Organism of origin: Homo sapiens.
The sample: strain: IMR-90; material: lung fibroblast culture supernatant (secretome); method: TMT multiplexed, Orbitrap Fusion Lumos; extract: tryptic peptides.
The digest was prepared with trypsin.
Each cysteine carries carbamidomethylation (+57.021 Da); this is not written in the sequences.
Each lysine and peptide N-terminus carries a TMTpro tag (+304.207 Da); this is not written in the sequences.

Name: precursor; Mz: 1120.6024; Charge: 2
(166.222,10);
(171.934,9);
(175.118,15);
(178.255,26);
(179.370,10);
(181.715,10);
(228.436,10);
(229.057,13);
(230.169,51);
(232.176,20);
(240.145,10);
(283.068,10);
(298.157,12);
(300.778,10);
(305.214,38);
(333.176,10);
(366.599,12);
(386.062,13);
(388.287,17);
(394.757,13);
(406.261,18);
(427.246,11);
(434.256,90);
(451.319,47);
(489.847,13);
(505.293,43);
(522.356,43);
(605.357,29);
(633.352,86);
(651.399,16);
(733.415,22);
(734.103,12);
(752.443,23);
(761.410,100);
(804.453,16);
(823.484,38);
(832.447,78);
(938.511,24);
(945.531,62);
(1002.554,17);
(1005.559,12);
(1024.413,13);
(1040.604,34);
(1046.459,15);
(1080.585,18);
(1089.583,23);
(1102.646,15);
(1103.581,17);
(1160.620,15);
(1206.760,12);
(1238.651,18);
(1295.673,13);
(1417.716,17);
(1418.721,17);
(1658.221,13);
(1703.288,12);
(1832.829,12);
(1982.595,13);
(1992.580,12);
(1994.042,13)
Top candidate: EAQQALGSAAADATEAK (0.99)
Elemental formula: C82[13C]14H160N22[15N]4O34; Calculated mass: 2239.1941 Da; Precursor error: -1.7 ppm; Bonds covered: 15 of 16; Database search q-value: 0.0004; From protein: Laminin subunit gamma-1 (LAMC1, P11047); Protein's organism: Homo sapiens; Precursor neutral mass: 2239.190 Da
Assignments: 305.214 (whole tag), 406.261 (a1), 434.256 (b1), 451.319 (y1), 505.293 (b2), 522.356 (y2), 605.357 (a3), 633.352 (b3), 651.399 (y3), 733.415 (a4), 752.443 (y4), 761.410 (b4), 804.453 (a5), 823.484 (y5), 832.447 (b5), 938.511 (y6), 945.531 (b6), 1002.554 (b7), 1080.585 (y8), 1089.583 (b8), 1160.620 (b9), 1238.651 (y10), 1295.673 (y11), 1417.716 (b12), 1418.721 (b12 isotope)